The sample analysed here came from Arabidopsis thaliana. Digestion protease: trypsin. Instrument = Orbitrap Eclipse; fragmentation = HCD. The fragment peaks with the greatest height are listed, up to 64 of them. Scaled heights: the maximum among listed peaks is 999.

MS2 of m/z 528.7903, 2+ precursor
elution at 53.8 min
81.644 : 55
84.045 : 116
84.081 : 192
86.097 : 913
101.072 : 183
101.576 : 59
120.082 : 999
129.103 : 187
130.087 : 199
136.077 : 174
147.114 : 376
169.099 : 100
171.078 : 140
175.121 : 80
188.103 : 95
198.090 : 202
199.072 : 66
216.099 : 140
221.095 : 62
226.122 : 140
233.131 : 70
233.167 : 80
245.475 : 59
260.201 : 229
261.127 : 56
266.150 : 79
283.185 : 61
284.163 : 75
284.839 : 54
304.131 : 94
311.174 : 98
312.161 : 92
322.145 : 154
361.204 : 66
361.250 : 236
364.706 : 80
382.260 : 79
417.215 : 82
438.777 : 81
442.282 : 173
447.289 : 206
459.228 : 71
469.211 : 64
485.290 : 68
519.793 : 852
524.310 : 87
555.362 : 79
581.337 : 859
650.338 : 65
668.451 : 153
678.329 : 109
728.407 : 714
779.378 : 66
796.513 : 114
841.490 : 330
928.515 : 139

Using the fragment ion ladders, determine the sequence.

The precursor appears at m/z 528.7903 with charge 2+; its neutral mass is 1055.566 Da.

The y ladder begins at 19.018 (water plus a proton) and is read from the C-terminus:
y1 147.114: +128.096 = K
y2 260.201: +113.087 = L/I
y3 361.250: +101.049 = T
y4 524.310: +163.060 = Y
y5 581.337: +57.027 = G
y6 728.407: +147.070 = F
y7 841.490: +113.083 = L/I
y8 928.515: +87.025 = S
Beyond the last y ion, up to the whole peptide (MH+): 128.06 = Q

Result: QSLFGYTLK, 1055.565 Da (calculated). The mass differences alone cannot distinguish L from I.

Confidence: very strong, 99%
Peak labels: immonium Q-NH3 = 84.045; immonium K-NH3 = 84.081; immonium L/I = 86.097; a1 = 101.072; immonium F = 120.082; y1-H2O = 129.103; y1-NH3 = 130.087; immonium Y = 136.077; y1 = 147.114; a2 = 188.103; b2-H2O = 198.090; b2-NH3 = 199.072; b2 = 216.099; int(GY) = 221.095; y2 = 260.201; int(GYT-H2O) = 304.131; b3-H2O = 311.174; b3-NH3 = 312.161; int(GYT) = 322.145; y3 = 361.250; y6^2+ = 364.706; b4-NH3 = 459.228; int(FGYT) = 469.211; precursor-H2O^2+ = 519.793; y4 = 524.310; y5 = 581.337; b6-H2O = 678.329; y6 = 728.407; b7-H2O = 779.378; y7 = 841.490; y8 = 928.515